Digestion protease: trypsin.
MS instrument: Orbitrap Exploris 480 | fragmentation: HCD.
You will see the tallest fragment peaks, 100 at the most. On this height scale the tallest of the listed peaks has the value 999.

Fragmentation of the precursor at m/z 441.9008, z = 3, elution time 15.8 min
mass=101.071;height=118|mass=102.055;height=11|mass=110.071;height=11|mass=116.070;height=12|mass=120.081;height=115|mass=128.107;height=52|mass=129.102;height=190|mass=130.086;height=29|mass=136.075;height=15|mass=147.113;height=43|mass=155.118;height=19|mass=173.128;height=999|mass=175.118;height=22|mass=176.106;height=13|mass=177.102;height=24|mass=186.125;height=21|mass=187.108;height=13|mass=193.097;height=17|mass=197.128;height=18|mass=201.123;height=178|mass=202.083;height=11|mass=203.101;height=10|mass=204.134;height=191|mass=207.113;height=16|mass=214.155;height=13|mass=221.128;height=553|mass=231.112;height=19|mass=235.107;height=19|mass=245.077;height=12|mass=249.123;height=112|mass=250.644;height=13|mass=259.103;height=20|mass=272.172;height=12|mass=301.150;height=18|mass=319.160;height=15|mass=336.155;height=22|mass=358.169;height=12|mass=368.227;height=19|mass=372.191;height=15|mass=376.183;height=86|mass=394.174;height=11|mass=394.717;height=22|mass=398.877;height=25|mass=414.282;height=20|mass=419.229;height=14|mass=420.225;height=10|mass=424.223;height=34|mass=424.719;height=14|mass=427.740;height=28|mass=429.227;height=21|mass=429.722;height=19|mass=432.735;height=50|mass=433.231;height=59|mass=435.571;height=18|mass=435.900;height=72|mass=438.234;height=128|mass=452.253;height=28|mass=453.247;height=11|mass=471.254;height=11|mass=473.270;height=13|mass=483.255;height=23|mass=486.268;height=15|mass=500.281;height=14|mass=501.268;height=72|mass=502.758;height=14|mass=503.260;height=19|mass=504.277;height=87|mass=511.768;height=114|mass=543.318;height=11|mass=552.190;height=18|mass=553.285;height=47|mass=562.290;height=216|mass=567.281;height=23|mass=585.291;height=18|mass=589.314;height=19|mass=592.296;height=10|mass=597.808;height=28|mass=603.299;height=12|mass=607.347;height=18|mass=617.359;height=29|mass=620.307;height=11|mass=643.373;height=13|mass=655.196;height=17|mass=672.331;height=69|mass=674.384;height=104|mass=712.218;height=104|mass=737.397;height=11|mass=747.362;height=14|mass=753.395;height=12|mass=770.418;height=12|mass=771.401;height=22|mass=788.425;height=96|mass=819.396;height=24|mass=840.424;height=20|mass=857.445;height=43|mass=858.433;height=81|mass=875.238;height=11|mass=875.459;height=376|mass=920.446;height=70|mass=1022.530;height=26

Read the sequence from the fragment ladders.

The precursor at m/z 441.9008, charge 3+, has a neutral mass of 1322.681 Da.

The y ladder begins at 19.018 (water plus a proton) and is read from the C-terminus:
y1 147.113: +128.095 = K
y2 204.134: +57.021 = G
y3 319.160: +115.026 = D
y4 376.183: +57.023 = G
y5 504.277: +128.094 = K
y6 617.359: +113.082 = L/I
y7 674.384: +57.025 = G
y8 788.425: +114.041 = N
y9 875.459: +87.034 = S
y10 1022.530: +147.071 = F
Step from the last y ion to MH+: 301.16 = an unread stretch

So far the sequence reads <gap 301.16>FSNGLKGDGK, with masses in place of the unread parts. L stands for leucine or isoleucine, which have the same mass.

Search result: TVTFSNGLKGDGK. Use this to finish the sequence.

- TVT: calculated 301.164, observed 301.16
The peptide's calculated mass is 1322.683 Da.

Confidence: 99%
Marked peaks: 173.128 (a2) | 221.128 (TF-CO internal) | 875.459 (y9) | 562.290 (y11++) | 204.134 (y2) | 129.102 (y1-H2O) | 201.123 (b2) | 438.234 (y9++) | 120.081 (Imm-F) | 511.768 (y10++) | 249.123 (TF internal) | 674.384 (y7) | 788.425 (y8) | 504.277 (y5) | 376.183 (y4) | 858.433 (y9-NH3) | 435.900 (precursor-H2O+++) | 553.285 (y11-H2O++) | 147.113 (y1) | 857.445 (y9-H2O) | 130.086 (y1-NH3) | 617.359 (y6) | 1022.530 (y10) | 336.155 (TFS internal) | 771.401 (y8-NH3) | 394.717 (y8++) | 429.227 (y9-H2O++) | 186.125 (y2-H2O) | 259.103 (SNG internal) | 231.112 (TF-H2O internal) | 429.722 (y9-NH3++) | 235.107 (FS internal) | 503.260 (y10-NH3++) | 301.150 (y3-H2O) | 207.113 (FS-CO internal) | 486.268 (y5-H2O) | 372.191 (SNGL internal) | 319.160 (y3) | 502.758 (y10-H2O++) | 187.108 (y2-NH3) | 770.418 (y8-H2O) | 358.169 (y4-H2O) | 202.083 (SN internal)